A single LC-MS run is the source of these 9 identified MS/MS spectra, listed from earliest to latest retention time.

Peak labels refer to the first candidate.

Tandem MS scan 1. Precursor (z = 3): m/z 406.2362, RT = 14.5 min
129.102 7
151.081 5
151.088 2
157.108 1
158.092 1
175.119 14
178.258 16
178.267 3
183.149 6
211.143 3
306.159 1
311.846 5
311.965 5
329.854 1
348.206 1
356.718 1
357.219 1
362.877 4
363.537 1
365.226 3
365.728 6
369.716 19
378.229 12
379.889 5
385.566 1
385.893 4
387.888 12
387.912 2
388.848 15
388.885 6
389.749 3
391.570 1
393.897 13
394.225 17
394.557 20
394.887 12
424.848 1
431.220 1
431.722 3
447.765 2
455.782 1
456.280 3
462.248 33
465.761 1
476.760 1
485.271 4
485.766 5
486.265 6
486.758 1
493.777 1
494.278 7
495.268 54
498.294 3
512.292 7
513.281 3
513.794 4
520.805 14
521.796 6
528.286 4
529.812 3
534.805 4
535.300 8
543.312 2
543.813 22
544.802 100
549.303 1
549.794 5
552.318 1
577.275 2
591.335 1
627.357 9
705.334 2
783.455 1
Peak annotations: y(1) +R = 175.119, y(2) +M = 306.159, y(4) +GV = 462.248, y(5) +D = 577.275, y(7) +GA = 705.334, y(8)++ +R = 431.220, y(9)++ +K = 495.268, y(10)++ +V = 544.802, y(10)+++ = 363.537, b(7)++ = 378.229, b(10)++ +GVM = 521.796, y(1)-H2O = 157.108, y(1)-NH3 = 158.092, y(9)-H2O++ = 486.265, y(9)-NH3++ = 486.758, b(2)-NH3 = 211.143, b(7)-NH3++ = 369.716, b(9)-NH3++ = 447.765, b(10)-NH3++ = 513.281
Suggested sequence: KVKRGADGVMR (confidence 0.99)

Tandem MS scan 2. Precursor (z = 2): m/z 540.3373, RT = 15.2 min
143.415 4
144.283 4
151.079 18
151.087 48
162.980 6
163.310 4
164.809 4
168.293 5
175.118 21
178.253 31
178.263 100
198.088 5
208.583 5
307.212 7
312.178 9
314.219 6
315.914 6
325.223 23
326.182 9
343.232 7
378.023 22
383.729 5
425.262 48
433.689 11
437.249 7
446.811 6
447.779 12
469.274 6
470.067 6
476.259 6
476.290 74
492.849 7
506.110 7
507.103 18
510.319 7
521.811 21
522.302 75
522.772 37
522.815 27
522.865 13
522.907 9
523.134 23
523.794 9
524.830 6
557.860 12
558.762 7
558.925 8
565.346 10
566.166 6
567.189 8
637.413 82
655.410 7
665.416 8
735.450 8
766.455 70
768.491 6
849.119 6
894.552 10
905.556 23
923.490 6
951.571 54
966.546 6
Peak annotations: y(1) +R = 175.118, y(2) +H = 312.178, y(3) +I = 425.262, y(5) +VI = 637.413, y(6) +E = 766.455, y(6)++ = 383.729, y(7) +K = 894.552, y(7)++ = 447.779, y(8) +G = 951.571, y(8)++ = 476.290, b(3) +KGK = 314.219, b(6) +EVI = 655.410, b(7) +I = 768.491, b(8) +H = 905.556
Suggested sequence: KGKEVIIHR (confidence 0.99)

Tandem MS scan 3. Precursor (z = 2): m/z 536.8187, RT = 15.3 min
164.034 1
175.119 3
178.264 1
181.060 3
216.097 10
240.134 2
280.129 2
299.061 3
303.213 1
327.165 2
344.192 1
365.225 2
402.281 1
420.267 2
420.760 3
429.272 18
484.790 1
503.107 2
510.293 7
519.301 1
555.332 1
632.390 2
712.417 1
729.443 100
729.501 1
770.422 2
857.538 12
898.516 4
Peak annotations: y(1) +R = 175.119, y(2) +K = 303.213, y(3) +V = 402.281, y(5) +VM = 632.390, y(6) +P = 729.443, y(6)++ = 365.225, y(7) +K = 857.538, y(7)++ = 429.272, b(2) +SQ = 216.097, b(3) +K = 344.192, b(7) = 770.422, b(8) +K = 898.516, y(6)-NH3 = 712.417, y(7)-NH3++ = 420.760, y(8)-NH3++ = 484.790, b(3)-NH3 = 327.165, internal-PVMVK = 555.332
Suggested sequence: SQKPVMVKR (confidence 0.99)

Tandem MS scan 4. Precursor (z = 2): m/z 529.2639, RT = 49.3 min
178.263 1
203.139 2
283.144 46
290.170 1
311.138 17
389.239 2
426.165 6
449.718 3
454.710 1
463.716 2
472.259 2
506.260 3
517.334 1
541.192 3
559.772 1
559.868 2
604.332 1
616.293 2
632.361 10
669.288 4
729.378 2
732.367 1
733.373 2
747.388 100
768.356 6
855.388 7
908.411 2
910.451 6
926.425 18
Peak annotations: y(2) +AL = 203.139, y(3) +S = 290.170, y(4) +V = 389.239, y(5) +K = 517.334, y(6) +D = 632.361, y(7) +D = 747.388, y(8) +Y = 910.451, b(2) +FY = 311.138, b(3) +D = 426.165, b(4) +D = 541.192, b(5) +K = 669.288, b(6) +V = 768.356, b(7) +S = 855.388, b(8) +A = 926.425, b(8)++ = 463.716, y(7)-H2O = 729.378, b(8)-H2O = 908.411, b(8)-H2O++ = 454.710, a(2) = 283.144
Suggested sequence: FYDDKVSAL (confidence 0.99)

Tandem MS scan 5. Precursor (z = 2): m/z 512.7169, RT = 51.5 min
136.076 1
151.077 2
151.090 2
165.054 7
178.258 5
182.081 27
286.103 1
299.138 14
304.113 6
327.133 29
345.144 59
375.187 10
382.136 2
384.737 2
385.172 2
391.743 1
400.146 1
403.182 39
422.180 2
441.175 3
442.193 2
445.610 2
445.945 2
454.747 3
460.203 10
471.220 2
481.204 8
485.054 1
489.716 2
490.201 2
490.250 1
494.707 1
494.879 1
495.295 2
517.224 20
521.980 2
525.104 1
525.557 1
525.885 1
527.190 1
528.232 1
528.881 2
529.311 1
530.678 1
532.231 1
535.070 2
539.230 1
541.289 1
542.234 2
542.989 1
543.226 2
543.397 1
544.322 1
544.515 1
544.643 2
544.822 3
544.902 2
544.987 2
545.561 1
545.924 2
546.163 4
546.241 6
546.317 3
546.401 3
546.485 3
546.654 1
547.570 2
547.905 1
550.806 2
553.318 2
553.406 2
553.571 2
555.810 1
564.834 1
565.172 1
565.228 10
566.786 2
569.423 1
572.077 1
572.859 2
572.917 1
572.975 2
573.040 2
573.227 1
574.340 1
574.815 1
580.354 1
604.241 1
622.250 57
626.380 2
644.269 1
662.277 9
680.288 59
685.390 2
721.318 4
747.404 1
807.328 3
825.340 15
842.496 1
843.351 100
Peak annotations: y(1) +Y = 182.081, y(2) +Y = 345.144, y(4) +GY = 565.228, y(5) +G = 622.250, y(6) +V = 721.318, b(3) +TSD = 304.113, b(4) +V = 403.182, b(5) +G = 460.203, b(6) +G = 517.224, b(7) +Y = 680.288, b(8) +Y = 843.351, y(2)-H2O = 327.133, b(3)-H2O = 286.103, b(4)-H2O = 385.172, b(5)-H2O = 442.193, b(7)-H2O = 662.277, b(8)-H2O = 825.340, a(4) = 375.187, internal-GGYY = 441.175, imm Y = 136.076
Suggested sequence: TSDVGGYYY (confidence 0.99)

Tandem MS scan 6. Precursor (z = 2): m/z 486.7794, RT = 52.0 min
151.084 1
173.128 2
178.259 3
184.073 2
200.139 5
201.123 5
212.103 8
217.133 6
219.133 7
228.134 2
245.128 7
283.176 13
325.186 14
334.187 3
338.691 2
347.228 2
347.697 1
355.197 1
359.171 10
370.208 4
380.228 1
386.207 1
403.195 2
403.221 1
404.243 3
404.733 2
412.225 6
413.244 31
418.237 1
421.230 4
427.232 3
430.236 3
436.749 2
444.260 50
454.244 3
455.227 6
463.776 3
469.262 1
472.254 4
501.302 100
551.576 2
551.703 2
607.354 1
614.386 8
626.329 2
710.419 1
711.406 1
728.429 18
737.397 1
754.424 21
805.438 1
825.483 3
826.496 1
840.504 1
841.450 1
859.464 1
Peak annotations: y(2) +SL = 219.133, y(3) +K = 347.228, y(5) +PG = 501.302, y(6) +I = 614.386, y(7) +N = 728.429, y(8) +P = 825.483, y(8)++ = 413.244, b(2) +FP = 245.128, b(3) +N = 359.171, b(4) +I = 472.254, b(6) +PG = 626.329, b(7) +K = 754.424, b(8) +S = 841.450, b(8)++ = 421.230, y(2)-H2O = 201.123, y(7)-H2O = 710.419, y(7)-NH3 = 711.406, y(8)-NH3++ = 404.733, b(4)-H2O = 454.244, b(4)-NH3 = 455.227, b(7)-NH3 = 737.397, b(8)-H2O++ = 412.225, a(2) = 217.133, a(4) = 444.260, internal-NI-CO = 200.139, internal-PN = 212.103, internal-NI = 228.134, internal-PGK = 283.176, internal-PNI = 325.186, internal-PGKS = 370.208, internal-PNIPGK = 607.354
Suggested sequence: FPNIPGKSL (confidence 0.99)

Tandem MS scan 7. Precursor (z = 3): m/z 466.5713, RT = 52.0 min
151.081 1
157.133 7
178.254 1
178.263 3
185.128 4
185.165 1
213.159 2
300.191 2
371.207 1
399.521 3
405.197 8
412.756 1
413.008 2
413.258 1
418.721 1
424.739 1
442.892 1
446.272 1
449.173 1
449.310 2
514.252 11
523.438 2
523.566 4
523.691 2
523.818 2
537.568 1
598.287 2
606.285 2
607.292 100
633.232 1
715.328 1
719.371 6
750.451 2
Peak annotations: y(4) = 446.272, y(8)++ = 514.252, y(9)++ +W = 607.292, y(9)+++ = 405.197, y(10)+++ +L = 442.892, b(2) +AL = 185.128, b(3) +W = 371.207, y(9)-H2O++ = 598.287, a(2) = 157.133
Suggested sequence: ALWDRYM(+15.99)GTLR (confidence 0.90)

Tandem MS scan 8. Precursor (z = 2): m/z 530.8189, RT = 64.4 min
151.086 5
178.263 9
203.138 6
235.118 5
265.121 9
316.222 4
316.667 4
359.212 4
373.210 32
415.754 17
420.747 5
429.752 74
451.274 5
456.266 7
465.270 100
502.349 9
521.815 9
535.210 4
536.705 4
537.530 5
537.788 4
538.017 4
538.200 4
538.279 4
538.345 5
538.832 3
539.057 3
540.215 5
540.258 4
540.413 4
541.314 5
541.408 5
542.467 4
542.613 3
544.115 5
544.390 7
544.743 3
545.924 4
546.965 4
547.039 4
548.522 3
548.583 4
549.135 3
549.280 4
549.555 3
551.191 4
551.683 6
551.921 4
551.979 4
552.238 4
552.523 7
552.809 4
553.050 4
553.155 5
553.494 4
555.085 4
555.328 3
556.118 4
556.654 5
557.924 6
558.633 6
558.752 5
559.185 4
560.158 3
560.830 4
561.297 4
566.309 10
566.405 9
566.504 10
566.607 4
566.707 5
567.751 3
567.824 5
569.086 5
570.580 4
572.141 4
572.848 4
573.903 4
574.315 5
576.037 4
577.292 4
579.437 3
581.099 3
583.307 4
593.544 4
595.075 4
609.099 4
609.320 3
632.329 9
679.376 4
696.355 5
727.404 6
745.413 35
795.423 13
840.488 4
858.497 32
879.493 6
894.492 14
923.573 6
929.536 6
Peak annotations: y(2) +AL = 203.138, y(3) +I = 316.222, y(8) = 923.573, b(2) +HP = 235.118, b(5) +FHI = 632.329, b(5)++ = 316.667, b(6) +L = 745.413, b(6)++ = 373.210, b(7) +I = 858.497, b(7)++ = 429.752, b(8) +A = 929.536, b(8)++ = 465.270, b(6)-H2O = 727.404, b(7)-H2O = 840.488, b(7)-H2O++ = 420.747, b(8)-H2O++ = 456.266, p-H2O++ = 521.815
Suggested sequence: HPFHILIAL (confidence 0.99)

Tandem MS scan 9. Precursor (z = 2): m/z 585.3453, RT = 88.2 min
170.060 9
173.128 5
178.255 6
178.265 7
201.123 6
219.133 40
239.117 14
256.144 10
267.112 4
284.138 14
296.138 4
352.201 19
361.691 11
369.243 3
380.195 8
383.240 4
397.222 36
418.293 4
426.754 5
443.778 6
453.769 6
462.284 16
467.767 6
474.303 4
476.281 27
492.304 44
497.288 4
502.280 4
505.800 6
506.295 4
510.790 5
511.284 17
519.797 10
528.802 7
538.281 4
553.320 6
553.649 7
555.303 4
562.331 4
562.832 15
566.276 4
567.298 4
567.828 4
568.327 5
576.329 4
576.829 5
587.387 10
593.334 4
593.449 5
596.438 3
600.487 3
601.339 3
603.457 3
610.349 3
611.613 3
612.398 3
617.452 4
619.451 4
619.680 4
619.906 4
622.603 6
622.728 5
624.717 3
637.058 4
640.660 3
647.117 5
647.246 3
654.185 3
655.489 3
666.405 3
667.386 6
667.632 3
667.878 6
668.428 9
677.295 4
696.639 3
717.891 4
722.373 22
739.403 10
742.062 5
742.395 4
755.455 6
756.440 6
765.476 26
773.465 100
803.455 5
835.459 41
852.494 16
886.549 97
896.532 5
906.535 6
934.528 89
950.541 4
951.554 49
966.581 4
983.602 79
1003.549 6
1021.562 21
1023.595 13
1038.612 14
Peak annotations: y(2) +SL = 219.133, y(5) +RLV = 587.387, y(6) +W = 773.465, y(7) +L = 886.549, y(7)++ = 443.778, y(8) +P = 983.602, y(8)++ = 492.304, b(2) +WP = 284.138, b(3) +L = 397.222, b(5) +WR = 739.403, b(6) +L = 852.494, b(7) +V = 951.554, b(7)++ = 476.281, b(8)++ +S = 519.797, y(2)-H2O = 201.123, y(6)-H2O = 755.455, y(6)-NH3 = 756.440, y(8)-NH3 = 966.581, b(5)-NH3 = 722.373, b(5)-NH3++ = 361.691, b(6)-NH3 = 835.459, b(7)-NH3 = 934.528, b(7)-NH3++ = 467.767, b(8)-NH3 = 1021.562, b(8)-H2O++ = 510.790, b(8)-NH3++ = 511.284, a(2) = 256.144, p-NH3++ = 576.829, internal-PLWR = 553.320, internal-PLWRL = 666.405, internal-PLWRLV = 765.476
Suggested sequence: WPLWRLVSL (confidence 0.99)

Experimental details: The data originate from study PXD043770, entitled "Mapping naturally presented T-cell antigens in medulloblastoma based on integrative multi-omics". Biological source: Homo sapiens. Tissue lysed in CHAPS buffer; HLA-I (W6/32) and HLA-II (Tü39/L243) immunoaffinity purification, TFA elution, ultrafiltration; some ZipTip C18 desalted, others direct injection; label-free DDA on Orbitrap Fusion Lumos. Recorded for this sample: material: brain tumor tissue; clinical group: medulloblastoma; extract: HLA class I immunoprecipitation (W6/32). Take into account that no protease digestion was applied to these peptides. Instrument: Orbitrap Fusion Lumos; fragmentation: CID.